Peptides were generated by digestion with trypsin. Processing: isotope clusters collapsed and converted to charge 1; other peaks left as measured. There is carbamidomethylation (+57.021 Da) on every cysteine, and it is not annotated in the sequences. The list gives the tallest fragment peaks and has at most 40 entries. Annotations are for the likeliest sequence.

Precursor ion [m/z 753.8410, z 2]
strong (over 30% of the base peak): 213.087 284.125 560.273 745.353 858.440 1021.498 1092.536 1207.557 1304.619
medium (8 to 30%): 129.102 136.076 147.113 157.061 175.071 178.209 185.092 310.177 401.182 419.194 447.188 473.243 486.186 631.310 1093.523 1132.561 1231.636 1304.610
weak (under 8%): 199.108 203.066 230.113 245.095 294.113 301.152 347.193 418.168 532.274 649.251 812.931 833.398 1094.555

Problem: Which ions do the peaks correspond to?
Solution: y1 = 147.113, y2 = 310.177, y3 = 473.243, y4 = 560.273, y5 = 631.310, y6 = 745.353, y7 = 858.440, y8 = 1021.498, y9 = 1092.536, y10 = 1207.557, y11 = 1304.619, b2 = 203.066, b5 = 486.186, b6 = 649.251, y1-H2O = 129.102, a2 = 175.071, internal-DP-CO = 185.092, internal-DP = 213.087, internal-PDA = 284.125, internal-PDAY = 447.188, Imm-Y = 136.076

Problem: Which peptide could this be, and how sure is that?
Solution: SDPDAYINASYYK
Posterior probability: 0.99

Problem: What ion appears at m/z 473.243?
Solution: m/z 473.243 is assigned as y3, that is, the last 3 residues (YYK), charge 1+.

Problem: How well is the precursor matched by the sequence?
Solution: The theoretical value, m/z 753.8410, yields a relative error of 0.0 ppm.

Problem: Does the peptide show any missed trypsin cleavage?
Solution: Missed cleavages: none.